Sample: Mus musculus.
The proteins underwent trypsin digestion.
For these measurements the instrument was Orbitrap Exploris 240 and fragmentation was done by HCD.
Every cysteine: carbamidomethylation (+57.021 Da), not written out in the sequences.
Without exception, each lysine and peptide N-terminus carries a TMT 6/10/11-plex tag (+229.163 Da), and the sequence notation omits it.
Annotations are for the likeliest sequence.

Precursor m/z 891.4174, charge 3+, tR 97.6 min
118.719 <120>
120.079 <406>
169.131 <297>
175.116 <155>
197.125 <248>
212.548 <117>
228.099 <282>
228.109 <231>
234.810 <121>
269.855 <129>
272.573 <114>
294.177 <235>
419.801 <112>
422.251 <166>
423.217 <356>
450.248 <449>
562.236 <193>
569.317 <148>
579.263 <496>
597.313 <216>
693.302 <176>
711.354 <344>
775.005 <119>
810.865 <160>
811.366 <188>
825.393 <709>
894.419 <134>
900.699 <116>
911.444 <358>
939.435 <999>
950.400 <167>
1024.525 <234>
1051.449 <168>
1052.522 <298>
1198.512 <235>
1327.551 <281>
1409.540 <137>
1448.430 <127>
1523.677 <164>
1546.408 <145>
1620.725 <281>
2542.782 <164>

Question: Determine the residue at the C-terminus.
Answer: Residue: arginine (R).

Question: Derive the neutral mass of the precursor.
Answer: First m/z − 1.00728, then × 3: 2671.230 Da.

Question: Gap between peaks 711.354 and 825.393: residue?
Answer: Observed 114.039, residue mass 114.043, matched to asparagine (N).

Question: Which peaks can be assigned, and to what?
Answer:
* 175.116 = y1
* 579.263 = y4
* 693.302 = y5
* 950.400 = y7
* 1051.449 = y8
* 1198.512 = y9
* 1327.551 = y10
* 1523.677 = y12
* 1620.725 = y13
* 810.865 = y13++
* 450.248 = b2
* 597.313 = b3
* 711.354 = b4
* 825.393 = b5
* 939.435 = b6
* 1052.522 = b7
* 562.236 = y4-NH3
* 422.251 = a2
* 569.317 = a3
* 911.444 = a6
* 1024.525 = a7
* 169.131 = int. PV-CO
* 197.125 = int. PV
* 294.177 = int. PPV
* 423.217 = int. PPVE
* 120.079 = imm F
* 811.366 = y13++ M+1

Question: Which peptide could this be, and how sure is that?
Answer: GYFNNNIPPVEFTQENPFCR
Chance of being right: 99%

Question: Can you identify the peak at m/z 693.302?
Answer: That peak, m/z 693.302, is y5: the last 5 residues (NPFCR), charge 1+.